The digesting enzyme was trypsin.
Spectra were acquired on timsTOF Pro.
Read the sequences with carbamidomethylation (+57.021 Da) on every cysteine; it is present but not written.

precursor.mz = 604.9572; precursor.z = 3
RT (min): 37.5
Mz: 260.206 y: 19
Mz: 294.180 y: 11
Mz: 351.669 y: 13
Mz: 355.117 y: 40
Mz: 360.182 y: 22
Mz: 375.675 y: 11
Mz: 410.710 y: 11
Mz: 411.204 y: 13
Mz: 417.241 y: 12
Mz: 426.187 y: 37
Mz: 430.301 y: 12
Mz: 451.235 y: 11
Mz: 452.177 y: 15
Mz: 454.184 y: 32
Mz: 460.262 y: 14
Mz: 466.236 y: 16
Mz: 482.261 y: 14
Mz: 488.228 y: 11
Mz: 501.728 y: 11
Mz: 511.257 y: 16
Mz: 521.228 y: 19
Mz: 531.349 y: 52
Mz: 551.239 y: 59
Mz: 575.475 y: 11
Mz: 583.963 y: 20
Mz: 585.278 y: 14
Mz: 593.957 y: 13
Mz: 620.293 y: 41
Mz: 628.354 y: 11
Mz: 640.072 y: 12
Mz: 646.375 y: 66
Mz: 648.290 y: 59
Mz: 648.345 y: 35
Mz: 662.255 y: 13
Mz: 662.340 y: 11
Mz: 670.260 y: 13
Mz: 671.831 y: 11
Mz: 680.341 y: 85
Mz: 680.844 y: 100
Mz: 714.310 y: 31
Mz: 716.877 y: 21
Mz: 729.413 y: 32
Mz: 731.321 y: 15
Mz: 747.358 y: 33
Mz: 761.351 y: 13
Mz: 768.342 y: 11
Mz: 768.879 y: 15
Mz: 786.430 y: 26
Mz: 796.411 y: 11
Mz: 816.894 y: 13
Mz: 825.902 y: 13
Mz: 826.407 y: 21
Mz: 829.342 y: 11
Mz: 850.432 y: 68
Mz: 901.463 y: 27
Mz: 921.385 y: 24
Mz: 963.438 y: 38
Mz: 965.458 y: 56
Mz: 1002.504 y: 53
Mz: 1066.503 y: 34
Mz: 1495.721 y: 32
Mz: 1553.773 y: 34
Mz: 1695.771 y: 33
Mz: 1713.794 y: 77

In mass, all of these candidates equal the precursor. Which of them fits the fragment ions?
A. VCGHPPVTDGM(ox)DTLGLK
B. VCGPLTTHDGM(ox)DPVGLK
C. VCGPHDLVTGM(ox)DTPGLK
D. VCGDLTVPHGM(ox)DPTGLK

Result: A, VCGHPPVTDGM(ox)DTLGLK. b and y ions matched to peaks: 14 for A, 2 for B, 3 for C and 2 for D.

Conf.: firm
Marked peaks: 294.180 int. PPV | 355.117 int. CGH | 426.187 a4 | 430.301 y4 | 454.184 b4 | 501.728 b10-H2O^2+ | 531.349 y5 | 551.239 b5 | 620.293 a6 | 646.375 y6 | 648.290 b6 | 648.345 y13-CH4SO^2+ | 671.831 y13-NH3^2+ | 680.341 y13^2+ | 680.844 y13^2+ isotope | 729.413 y7-CH4SO | 747.358 b7 | 786.430 y8-CH4SO | 850.432 y8 | 901.463 y9-CH4SO | 963.438 b9 | 965.458 y9 | 1002.504 y10-CH4SO | 1066.503 y10 | 1553.773 y15 | 1695.771 y16-H2O | 1713.794 y16